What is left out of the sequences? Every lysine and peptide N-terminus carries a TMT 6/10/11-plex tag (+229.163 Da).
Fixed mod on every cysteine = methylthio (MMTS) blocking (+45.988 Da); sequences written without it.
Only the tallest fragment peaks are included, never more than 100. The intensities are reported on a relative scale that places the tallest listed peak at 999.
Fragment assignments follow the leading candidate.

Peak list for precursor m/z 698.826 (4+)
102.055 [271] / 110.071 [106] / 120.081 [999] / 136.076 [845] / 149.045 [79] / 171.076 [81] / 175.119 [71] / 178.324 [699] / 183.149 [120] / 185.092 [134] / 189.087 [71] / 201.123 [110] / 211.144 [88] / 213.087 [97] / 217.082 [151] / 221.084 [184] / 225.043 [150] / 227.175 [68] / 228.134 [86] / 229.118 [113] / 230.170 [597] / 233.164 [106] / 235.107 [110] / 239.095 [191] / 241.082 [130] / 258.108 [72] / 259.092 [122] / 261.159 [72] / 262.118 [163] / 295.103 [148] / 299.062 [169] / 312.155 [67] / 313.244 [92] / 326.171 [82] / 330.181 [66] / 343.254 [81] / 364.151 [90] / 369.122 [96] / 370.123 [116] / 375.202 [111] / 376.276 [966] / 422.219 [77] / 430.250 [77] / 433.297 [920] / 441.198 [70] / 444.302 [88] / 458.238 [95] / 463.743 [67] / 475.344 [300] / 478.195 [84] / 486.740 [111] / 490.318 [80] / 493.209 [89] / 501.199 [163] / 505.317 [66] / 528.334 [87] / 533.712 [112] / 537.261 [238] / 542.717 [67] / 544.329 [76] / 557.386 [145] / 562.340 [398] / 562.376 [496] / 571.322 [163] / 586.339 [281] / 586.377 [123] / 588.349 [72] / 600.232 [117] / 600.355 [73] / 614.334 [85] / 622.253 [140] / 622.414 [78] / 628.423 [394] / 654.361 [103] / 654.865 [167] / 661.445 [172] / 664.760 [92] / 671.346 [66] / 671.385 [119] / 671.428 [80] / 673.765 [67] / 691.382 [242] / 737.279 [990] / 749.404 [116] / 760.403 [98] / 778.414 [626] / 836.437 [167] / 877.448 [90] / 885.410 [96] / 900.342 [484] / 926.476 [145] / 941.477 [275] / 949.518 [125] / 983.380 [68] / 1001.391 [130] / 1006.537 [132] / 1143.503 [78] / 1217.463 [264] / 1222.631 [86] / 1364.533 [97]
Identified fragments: 376.276 = y_1 +K, 433.297 = y_2 +G, 562.340 = y_3 +E, 691.382 = y_4 +E, 778.414 = y_5 +S, 941.477 = y_6 +Y, 493.209 = b_2 +CN, 622.253 = b_3 +E, 737.279 = b_4 +N(+0.98), 900.342 = b_5 +Y, 1001.391 = b_6 +T, 1217.463 = b_8 +TD, 1364.533 = b_9 +F, 544.329 = y_3-H2O, 760.403 = y_5-H2O, 983.380 = b_6-H2O, 189.087 = internal-TD-CO, 217.082 = internal-TD, 228.134 = internal-NL, 233.164 = internal-FI-CO, 241.082 = internal-EE-H2O, 259.092 = internal-EE, 261.159 = internal-FI, 262.118 = internal-FN, 364.151 = internal-TDF, 375.202 = internal-IFN, 102.055 = Imm-E, 120.081 = Imm-F, 136.076 = Imm-Y, 230.170 = cleaved tag
ID: CNEN(+0.98)YTTDFIFNLYSEEGK, 0.99
Modifications: deamidation on N4; Elemental formula: C118[13C]8H184N24[15N]2O41S2; Cleavages seen: 13 of 18; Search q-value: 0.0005; Protein match: ATP-dependent 6-phosphofructokinase, muscle type (Pfkm, P47857); Residues: 631-649; Precursor neutral mass: 2791.275 Da; Residues the ladder does not order: C1-N2, T7-D8, I10-L13

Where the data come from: Derived from Mus musculus. Sample conditions: strain: C57BL/6J; material: quadriceps muscle; extract: TiO2 phosphopeptide enrichment (acetyl-lysine flow-through); sex: male; mixed groups: young, aged, aged + Corylin, pooled reference. Enzyme: trypsin. Tandem mass spectra were obtained on Orbitrap Fusion Lumos.